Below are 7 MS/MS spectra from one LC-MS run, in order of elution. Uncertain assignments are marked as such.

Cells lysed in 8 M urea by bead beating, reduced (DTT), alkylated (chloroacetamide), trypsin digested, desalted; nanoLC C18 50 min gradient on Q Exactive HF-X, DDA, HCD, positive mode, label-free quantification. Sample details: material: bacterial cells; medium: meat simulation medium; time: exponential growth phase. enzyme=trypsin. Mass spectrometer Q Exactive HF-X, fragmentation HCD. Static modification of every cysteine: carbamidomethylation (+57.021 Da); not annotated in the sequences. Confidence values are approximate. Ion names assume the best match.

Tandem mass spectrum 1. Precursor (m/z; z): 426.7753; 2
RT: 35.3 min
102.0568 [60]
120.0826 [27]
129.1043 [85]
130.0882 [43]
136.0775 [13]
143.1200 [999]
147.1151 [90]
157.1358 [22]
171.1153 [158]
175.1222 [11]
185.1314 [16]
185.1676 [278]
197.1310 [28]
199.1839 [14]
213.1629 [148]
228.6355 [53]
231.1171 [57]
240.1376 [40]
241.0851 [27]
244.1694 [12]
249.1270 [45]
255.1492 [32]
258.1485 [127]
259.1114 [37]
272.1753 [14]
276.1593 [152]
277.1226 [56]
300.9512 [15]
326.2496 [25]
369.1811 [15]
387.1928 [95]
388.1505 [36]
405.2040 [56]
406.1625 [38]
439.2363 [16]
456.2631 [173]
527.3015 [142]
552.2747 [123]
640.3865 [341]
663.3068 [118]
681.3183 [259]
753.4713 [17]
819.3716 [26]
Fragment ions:
| m/z | ion |
|---|---|
| 175.1222 | y1 +R |
| 272.1753 | y2 +P |
| 456.2631 | y4 +PS |
| 228.6355 | y4++ |
| 527.3015 | y5 +A |
| 640.3865 | y6 +I |
| 753.4713 | y7 +I |
| 213.1629 | b2 +VI |
| 326.2496 | b3 +I |
| 255.1492 | y2-NH3 |
| 439.2363 | y4-NH3 |
| 185.1676 | a2 |
Interpretation: VIIAPSPR 0.99
Share of listed intensity explained: 30%

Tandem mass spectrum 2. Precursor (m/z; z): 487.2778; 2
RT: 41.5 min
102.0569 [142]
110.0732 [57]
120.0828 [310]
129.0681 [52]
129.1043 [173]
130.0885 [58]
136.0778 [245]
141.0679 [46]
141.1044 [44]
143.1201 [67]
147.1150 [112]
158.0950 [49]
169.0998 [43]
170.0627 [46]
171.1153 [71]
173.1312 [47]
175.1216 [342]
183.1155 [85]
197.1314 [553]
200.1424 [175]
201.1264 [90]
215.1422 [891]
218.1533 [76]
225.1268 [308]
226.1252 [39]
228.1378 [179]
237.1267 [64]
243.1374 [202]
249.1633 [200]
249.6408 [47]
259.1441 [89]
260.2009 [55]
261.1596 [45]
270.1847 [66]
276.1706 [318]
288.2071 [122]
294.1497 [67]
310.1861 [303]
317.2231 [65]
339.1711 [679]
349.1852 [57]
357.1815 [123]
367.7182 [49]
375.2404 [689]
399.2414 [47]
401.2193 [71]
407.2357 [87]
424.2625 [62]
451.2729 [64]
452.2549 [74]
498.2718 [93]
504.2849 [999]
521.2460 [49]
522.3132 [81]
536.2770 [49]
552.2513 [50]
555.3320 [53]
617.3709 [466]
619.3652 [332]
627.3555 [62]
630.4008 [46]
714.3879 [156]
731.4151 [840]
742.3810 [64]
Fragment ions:
| m/z | ion |
|---|---|
| 175.1216 | y1 +R |
| 276.1706 | y2 +T |
| 375.2404 | y3 +V |
| 504.2849 | y4 +E |
| 617.3709 | y5 +L |
| 731.4151 | y6 +N |
| 243.1374 | b2 +EL |
| 357.1815 | b3 +N |
| 158.0950 | y1-NH3 |
| 259.1441 | y2-NH3 |
| 714.3879 | y6-NH3 |
| 225.1268 | b2-H2O |
| 339.1711 | b3-H2O |
| 452.2549 | b4-H2O |
| 102.0569 | a1 |
| 215.1422 | a2 |
| 173.1312 | internal VT-CO |
| 183.1155 | internal VT-H2O |
| 200.1424 | internal LN-CO |
| 201.1264 | internal VT |
| 228.1378 | internal LN |
Interpretation: ELNLEVTR 0.99
Share of listed intensity explained: 62%

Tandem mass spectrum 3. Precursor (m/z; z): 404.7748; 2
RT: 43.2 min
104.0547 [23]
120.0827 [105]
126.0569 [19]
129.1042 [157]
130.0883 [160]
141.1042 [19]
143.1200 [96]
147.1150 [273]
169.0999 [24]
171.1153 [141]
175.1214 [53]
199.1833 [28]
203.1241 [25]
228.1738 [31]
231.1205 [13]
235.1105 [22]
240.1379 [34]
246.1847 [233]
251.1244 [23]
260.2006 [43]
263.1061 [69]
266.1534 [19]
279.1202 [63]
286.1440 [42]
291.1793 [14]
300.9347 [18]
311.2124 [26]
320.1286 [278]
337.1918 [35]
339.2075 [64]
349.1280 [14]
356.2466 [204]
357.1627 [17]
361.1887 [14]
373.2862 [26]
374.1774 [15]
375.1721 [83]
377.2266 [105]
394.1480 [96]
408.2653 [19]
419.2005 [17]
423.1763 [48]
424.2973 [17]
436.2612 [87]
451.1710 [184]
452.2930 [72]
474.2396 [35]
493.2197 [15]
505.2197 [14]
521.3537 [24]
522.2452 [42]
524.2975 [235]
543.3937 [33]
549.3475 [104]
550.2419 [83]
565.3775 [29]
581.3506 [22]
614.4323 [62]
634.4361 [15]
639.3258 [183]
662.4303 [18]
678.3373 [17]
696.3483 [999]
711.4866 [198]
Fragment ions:
| m/z | ion |
|---|---|
| 147.1150 | y1 +K |
| 452.2930 | b4 |
| 565.3775 | b5 +I |
| 662.4303 | b6 +P |
| 130.0883 | y1-NH3 |
Interpretation: QILPIPK 0.75

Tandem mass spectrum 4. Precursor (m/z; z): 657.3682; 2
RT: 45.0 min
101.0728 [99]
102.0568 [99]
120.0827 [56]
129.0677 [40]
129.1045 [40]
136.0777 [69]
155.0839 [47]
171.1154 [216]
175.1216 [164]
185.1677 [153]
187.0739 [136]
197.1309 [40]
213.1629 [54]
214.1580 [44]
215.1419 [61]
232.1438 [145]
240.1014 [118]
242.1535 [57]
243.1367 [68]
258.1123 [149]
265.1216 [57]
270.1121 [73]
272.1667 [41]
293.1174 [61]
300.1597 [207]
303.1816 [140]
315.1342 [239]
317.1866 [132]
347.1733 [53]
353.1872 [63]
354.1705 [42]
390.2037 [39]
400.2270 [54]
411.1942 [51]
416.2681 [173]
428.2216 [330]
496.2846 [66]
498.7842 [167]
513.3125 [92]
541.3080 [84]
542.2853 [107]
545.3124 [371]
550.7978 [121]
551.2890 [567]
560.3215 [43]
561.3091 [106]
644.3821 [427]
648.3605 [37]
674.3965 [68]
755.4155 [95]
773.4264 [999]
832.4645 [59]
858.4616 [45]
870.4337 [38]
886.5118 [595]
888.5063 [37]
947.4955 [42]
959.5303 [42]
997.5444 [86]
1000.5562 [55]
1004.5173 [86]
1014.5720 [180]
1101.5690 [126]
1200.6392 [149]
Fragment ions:
| m/z | ion |
|---|---|
| 175.1216 | y1 +R |
| 303.1816 | y2 +Q |
| 416.2681 | y3 +I |
| 545.3124 | y4 +E |
| 644.3821 | y5 +V |
| 773.4264 | y6 +E |
| 886.5118 | y7 +I |
| 1014.5720 | y8 +Q |
| 1200.6392 | y10 +GE |
| 171.1154 | b2 +LG |
| 300.1597 | b3 +E |
| 428.2216 | b4 +Q |
| 541.3080 | b5 +I |
| 755.4155 | y6-H2O |
| 997.5444 | y8-NH3 |
| 498.7842 | y8-H2O++ |
| 411.1942 | b4-NH3 |
| 272.1667 | a3 |
| 400.2270 | a4 |
| 513.3125 | a5 |
| 648.3605 | precursor-H2O++ |
| 187.0739 | internal GE |
| 214.1580 | internal QI-CO |
| 215.1419 | internal IE-CO |
| 240.1014 | internal EQ-H2O |
| 242.1535 | internal QI |
| 243.1367 | internal IE |
| 258.1123 | internal EQ |
| 315.1342 | internal GEQ |
| 101.0728 | immonium Q |
| 102.0568 | immonium E |
Interpretation: LGEQIEVEIQR 0.99
Share of listed intensity explained: 67%

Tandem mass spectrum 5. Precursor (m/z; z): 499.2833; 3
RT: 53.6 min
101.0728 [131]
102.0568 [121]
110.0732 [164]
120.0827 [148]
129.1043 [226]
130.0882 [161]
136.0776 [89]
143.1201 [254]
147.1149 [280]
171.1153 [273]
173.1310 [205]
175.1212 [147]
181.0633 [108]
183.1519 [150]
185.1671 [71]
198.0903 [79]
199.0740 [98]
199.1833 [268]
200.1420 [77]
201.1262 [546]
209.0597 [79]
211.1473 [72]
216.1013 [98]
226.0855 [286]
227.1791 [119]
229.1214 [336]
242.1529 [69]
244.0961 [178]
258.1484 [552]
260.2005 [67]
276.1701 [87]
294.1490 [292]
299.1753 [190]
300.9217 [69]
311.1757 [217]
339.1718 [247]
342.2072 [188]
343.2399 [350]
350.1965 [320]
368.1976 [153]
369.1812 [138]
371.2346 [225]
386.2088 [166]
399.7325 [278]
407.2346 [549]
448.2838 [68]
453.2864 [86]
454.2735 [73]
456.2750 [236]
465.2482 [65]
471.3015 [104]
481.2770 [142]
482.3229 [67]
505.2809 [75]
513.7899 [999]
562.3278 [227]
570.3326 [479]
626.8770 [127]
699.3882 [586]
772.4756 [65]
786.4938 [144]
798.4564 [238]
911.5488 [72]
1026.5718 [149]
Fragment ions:
| m/z | ion |
|---|---|
| 147.1149 | y1 +K |
| 260.2005 | y2 +L |
| 448.2838 | y4 +ST |
| 562.3278 | y5 +N |
| 699.3882 | y6 +H |
| 350.1965 | y6++ |
| 798.4564 | y7 +V |
| 399.7325 | y7++ |
| 911.5488 | y8 +L |
| 456.2750 | y8++ |
| 1026.5718 | y9 +D |
| 513.7899 | y9++ |
| 570.3326 | y10++ +I |
| 626.8770 | y11++ +L |
| 244.0961 | b2 +EN |
| 129.1043 | y1-H2O |
| 130.0882 | y1-NH3 |
| 343.2399 | y3-H2O |
| 505.2809 | y9-NH3++ |
| 226.0855 | b2-H2O |
| 339.1718 | b3-H2O |
| 102.0568 | a1 |
| 216.1013 | a2 |
| 199.1833 | internal LI-CO |
| 201.1262 | internal ID-CO |
| 227.1791 | internal LI |
| 229.1214 | internal ID |
| 342.2072 | internal LID |
| 110.0732 | immonium H |
Interpretation: ENLIDLVHNSTLK 0.99
Share of listed intensity explained: 58%

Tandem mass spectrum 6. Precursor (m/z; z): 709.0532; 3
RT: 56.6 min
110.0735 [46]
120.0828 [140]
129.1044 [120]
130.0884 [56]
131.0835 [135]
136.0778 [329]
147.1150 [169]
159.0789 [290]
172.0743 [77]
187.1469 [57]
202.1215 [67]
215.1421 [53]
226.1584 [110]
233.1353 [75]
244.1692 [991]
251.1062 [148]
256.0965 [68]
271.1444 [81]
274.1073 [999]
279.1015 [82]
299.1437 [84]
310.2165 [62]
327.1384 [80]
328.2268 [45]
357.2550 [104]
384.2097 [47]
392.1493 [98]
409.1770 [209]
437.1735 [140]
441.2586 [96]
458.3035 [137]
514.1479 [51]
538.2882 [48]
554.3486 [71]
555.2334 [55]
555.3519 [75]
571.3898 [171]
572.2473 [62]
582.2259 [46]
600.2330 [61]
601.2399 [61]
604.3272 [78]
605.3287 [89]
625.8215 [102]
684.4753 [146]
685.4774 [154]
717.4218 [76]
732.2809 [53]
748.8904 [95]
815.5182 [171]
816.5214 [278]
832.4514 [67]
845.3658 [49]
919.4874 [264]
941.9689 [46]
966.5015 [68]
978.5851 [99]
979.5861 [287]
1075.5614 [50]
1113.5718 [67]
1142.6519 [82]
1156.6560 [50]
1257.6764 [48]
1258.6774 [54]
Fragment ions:
| m/z | ion |
|---|---|
| 147.1150 | y1 +K |
| 244.1692 | y4++ +QLV |
| 717.4218 | y6 +TE |
| 832.4514 | y7 +D |
| 919.4874 | y8 +S |
| 172.0743 | b2 +NG |
| 271.1444 | b3 +V |
| 129.1044 | y1-H2O |
| 130.0884 | y1-NH3 |
| 1075.5614 | b10-H2O |
| 538.2882 | b10-H2O++ |
| 110.0735 | immonium H |
Interpretation: NGVQTHLLETLSDTEQLVK 0.90
Share of listed intensity explained: 24%

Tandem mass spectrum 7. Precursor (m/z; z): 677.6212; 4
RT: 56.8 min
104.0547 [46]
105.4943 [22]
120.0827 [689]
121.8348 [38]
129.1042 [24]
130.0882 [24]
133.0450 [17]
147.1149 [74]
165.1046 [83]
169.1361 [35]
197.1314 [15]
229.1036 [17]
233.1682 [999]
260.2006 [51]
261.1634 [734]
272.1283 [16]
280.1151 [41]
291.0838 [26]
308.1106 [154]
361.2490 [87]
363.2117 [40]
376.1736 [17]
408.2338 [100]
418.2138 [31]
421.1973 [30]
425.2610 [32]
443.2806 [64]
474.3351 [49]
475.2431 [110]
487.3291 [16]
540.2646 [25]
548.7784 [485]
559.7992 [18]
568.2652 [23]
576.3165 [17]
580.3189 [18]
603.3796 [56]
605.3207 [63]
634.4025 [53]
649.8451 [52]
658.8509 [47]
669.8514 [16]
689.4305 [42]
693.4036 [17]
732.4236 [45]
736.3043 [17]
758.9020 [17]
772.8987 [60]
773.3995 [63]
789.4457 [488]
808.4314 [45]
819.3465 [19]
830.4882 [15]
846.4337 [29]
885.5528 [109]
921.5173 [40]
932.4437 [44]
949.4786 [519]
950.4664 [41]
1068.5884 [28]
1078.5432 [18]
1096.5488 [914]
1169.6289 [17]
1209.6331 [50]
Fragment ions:
| m/z | ion |
|---|---|
| 147.1149 | y1 +K |
| 689.4305 | y7 |
| 885.5528 | y9 +PV |
| 443.2806 | y9++ |
| 559.7992 | b11++ |
| 658.8509 | b13++ +PT |
| 772.8987 | b15++ +PM |
| 846.4337 | b16++ +F |
| 129.1042 | y1-H2O |
| 130.0882 | y1-NH3 |
| 649.8451 | b13-H2O++ |
| 104.0547 | immonium M |
| 120.0827 | immonium F |
| 773.3995 | b15++ M+1 |
Interpretation: AGIIHTPHGSFPTPMFMPVGTLATVK 0.90
Share of listed intensity explained: 19%